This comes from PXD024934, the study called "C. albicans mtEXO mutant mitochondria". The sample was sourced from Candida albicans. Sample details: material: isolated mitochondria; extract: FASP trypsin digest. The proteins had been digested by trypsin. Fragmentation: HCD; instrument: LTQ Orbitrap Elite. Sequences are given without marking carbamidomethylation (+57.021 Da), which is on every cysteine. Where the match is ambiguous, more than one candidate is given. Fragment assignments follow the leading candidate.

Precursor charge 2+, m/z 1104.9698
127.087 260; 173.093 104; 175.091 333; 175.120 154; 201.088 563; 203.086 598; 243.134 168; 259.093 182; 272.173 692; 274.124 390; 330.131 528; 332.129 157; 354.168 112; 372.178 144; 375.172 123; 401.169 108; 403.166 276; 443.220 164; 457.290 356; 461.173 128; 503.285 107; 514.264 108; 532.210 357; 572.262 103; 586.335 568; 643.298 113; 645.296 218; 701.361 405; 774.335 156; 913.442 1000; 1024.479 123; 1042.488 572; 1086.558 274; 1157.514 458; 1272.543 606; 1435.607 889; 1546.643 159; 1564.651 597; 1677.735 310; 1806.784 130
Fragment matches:
m/z 175.12: y1 +R
m/z 272.17: y2 +P
m/z 457.29: y4 +GK
m/z 586.34: y5 +E
m/z 701.36: y6 +D
m/z 913.44: y8 +PD
m/z 1042.49: y9 +E
m/z 1157.51: y10 +D
m/z 1272.54: y11 +D
m/z 1435.61: y12 +Y
m/z 1564.65: y13 +E
m/z 1677.74: y14 +L
m/z 1806.78: y15 +E
m/z 203.09: b2 +AM
m/z 274.12: b3 +A
m/z 403.17: b4 +E
m/z 532.21: b5 +E
m/z 645.30: b6 +L
m/z 774.34: b7 +E
m/z 1024.48: y9-H2O
m/z 1546.64: y13-H2O
m/z 175.09: a2
m/z 375.17: a4
m/z 173.09: internal AE-CO
m/z 201.09: internal AE
m/z 243.13: internal EL
m/z 259.09: internal EE
m/z 330.13: internal AEE
m/z 332.13: internal MAE
m/z 354.17: internal EEL-H2O
m/z 372.18: internal EEL
m/z 443.22: internal AEEL
m/z 461.17: internal MAEE
Suggested sequence: AMAEELEYDDEPDDEGKPR, 99%
Modified residues: none
Calculated mass: 2207.9165 Da
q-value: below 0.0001
Protein: Cytochrome b-c1 complex catalytic subunit, mitochondrial (CYT1, A0A1D8PHA3)
Observed mass: 2207.925 Da